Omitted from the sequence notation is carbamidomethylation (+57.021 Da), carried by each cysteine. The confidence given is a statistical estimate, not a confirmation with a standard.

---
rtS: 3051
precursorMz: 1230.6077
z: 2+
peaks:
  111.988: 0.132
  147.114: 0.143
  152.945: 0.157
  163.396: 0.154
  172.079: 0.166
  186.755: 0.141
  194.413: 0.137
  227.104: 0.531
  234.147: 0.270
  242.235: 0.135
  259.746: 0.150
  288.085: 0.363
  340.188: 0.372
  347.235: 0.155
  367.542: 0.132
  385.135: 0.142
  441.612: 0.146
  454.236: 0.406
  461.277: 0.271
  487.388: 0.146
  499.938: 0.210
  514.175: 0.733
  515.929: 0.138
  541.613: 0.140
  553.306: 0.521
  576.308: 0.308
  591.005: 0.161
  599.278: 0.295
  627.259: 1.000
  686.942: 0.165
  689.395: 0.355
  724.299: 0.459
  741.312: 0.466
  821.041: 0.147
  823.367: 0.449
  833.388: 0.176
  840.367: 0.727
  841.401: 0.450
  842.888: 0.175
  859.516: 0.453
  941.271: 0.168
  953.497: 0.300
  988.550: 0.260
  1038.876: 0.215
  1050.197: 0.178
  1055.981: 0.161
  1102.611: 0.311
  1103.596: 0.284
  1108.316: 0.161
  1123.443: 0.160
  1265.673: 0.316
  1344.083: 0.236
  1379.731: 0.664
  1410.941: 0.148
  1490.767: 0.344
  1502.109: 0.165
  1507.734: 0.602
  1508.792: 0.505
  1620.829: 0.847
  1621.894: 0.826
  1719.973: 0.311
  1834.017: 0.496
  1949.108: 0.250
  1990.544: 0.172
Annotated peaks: 147.114 = y1+ | 234.147 = y2+ | 288.085 = b3+ | 340.188 = int. PEL | 347.235 = y3+ | 385.135 = b4+ | 454.236 = int. PELN | 461.277 = y4+ | 514.175 = b5+ | 553.306 = int. PELNV | 576.308 = y5+ | 627.259 = b6+ | 689.395 = y6+ | 724.299 = b7-NH3+ | 741.312 = b7+ | 823.367 = b8-NH3+ | 840.367 = b8+ | 988.550 = y9+ | 1265.673 = y11+ | 1507.734 = y13+ | 1620.829 = y14+
Match: N[Deamidated]GDPELNVIQNYNEGIIDNLSK (probable)
Elemental formula: C105H166N28O40; Protein: Steroid 17-alpha-hydroxylase/17,20 lyase (CYP17A1, P05093); Protein's organism: Homo sapiens; Residues whose order the peaks leave open: N1-D3, Q10-N11, Y12-N13, E14-I16

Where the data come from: Sample source (organism): Homo sapiens. enzyme=trypsin. For these spectra the fragmentation method was HCD.